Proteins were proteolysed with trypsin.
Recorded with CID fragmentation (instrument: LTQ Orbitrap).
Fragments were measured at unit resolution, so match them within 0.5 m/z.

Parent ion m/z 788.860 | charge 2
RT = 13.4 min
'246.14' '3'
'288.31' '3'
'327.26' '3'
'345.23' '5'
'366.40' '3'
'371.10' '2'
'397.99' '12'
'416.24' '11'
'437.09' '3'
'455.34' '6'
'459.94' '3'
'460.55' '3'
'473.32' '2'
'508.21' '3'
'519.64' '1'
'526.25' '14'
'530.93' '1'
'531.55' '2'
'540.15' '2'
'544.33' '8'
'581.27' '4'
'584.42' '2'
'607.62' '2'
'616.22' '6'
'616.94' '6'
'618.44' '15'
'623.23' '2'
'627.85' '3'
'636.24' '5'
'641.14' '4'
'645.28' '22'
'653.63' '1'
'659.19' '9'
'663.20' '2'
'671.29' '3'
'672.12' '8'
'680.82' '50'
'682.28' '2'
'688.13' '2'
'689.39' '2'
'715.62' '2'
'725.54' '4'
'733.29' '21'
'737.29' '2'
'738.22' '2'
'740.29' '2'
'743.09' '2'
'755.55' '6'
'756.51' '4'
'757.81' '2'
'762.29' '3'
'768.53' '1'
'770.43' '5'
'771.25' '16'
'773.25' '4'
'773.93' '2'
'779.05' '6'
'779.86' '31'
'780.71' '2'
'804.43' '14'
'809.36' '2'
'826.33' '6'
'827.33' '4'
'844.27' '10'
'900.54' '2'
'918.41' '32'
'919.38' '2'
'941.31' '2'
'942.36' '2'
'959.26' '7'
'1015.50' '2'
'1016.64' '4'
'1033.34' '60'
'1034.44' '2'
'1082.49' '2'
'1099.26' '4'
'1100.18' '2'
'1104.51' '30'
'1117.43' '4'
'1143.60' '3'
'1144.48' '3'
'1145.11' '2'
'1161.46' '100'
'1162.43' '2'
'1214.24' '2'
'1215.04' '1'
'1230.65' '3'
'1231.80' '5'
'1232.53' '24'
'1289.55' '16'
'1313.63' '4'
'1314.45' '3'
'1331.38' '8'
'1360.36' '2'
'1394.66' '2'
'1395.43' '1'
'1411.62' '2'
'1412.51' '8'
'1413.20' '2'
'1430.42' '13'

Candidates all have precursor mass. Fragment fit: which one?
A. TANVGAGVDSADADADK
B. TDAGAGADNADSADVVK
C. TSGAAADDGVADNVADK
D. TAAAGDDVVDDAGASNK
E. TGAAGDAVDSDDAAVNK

Candidate B.

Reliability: 0.99
Assignments: {"1161.46": "y12", "1033.34": "y10", "680.82": "y15++", "918.41": "y9", "779.86": "prec-H2O++", "1104.51": "y11", "1232.53": "y13", "645.28": "y14++", "733.29": "y7", "1289.55": "y14", "618.44": "y6", "526.25": "b7-H2O", "804.43": "y8", "1430.42": "b16", "397.99": "b5-H2O", "416.24": "b5", "844.27": "b10", "659.19": "b8", "1331.38": "b15", "544.33": "b7", "1412.51": "b16-H2O", "959.26": "b11", "826.33": "b10-H2O", "641.14": "b8-H2O", "1099.26": "b13-H2O", "773.25": "b9", "1117.43": "b13", "1143.60": "y12-H2O", "246.14": "y2", "900.54": "y9-H2O", "1162.43": "y12 M+1", "1015.50": "y10-H2O", "1034.44": "y10 M+1", "942.36": "b11-NH3", "1100.18": "b13-H2O M+1", "919.38": "y9 M+1"}